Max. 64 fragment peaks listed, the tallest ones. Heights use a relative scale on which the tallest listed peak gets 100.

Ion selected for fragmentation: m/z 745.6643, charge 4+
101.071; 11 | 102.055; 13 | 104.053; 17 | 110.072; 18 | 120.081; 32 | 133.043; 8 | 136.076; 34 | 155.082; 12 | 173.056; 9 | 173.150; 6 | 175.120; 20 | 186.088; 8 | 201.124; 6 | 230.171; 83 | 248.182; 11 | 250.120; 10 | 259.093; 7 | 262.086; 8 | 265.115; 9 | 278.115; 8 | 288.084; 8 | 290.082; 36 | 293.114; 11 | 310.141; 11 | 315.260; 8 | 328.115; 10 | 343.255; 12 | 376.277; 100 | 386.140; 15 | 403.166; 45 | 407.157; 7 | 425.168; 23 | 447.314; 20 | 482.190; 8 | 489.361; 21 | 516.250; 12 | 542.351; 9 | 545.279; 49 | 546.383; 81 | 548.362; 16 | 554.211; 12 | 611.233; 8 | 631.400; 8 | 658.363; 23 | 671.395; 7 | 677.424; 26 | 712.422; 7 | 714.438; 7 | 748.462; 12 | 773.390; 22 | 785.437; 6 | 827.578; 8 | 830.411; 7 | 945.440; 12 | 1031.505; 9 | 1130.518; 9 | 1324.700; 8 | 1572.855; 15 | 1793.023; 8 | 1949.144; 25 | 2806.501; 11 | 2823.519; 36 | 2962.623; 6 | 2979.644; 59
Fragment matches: immonium Q 101.07, immonium E 102.06, immonium M 104.05, immonium F 120.08, y1 175.12, whole tag 230.17, a1 315.26, b1 343.26, b3 542.35, b4 671.40, b5 785.44, b7 1031.51, y11 1949.14, p 2979.64
First choice: [TMT6plex]-LAQENMDLFK[TMT6plex]EQWEK[TMT6plex]QVR - 0.90
Modifications: a TMT 6/10/11-plex tag on the N-terminus, a TMT 6/10/11-plex tag on K10 and a TMT 6/10/11-plex tag on K15; Elemental formula: C125[13C]12H218N31[15N]3O37S; Calculated mass: 2978.6256 Da; Error: +0.8 ppm; Matched intensity: 26%; Bond coverage: 6 of 17; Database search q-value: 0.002; Taxon: Homo sapiens; Order not shown by the fragments: A2-Q3, M6-D7, L8-V17

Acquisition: The specimen is from Homo sapiens. Recorded for this sample: strain: iPSC line with NKX2-1 GFP and SFTPC tdTomato reporters; material: iPSC-derived alveolar epithelial type 2 cells; genotype: doxycycline-inducible KRAS G12D in AAVS1; extract: whole proteome; tmt mix: doxycycline vs vehicle. The peptides come from proteins digested with trypsin. Instrument = Q Exactive HF-X. Multiply charged fragments may be listed at their singly charged m/z, since the data were charge-deconvoluted.